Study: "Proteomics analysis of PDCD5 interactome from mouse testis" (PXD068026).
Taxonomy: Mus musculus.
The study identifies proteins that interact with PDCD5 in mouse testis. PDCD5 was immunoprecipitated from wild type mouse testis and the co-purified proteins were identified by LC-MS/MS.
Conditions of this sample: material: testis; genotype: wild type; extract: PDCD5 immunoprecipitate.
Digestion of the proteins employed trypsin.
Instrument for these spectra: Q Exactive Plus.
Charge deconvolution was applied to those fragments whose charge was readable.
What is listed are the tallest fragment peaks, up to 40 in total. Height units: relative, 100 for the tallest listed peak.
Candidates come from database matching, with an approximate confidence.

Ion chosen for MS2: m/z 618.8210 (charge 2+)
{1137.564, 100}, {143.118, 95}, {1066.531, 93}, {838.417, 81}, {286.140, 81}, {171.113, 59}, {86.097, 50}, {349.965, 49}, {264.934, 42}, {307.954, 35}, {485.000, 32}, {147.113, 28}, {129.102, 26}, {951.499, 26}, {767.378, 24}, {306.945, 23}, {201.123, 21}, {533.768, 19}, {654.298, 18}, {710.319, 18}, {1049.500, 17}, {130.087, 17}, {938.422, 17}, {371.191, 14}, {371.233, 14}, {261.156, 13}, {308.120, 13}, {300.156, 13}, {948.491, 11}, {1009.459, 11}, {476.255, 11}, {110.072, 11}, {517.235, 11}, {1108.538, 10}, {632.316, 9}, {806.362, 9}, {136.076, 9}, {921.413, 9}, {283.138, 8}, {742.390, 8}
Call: no peptide assigned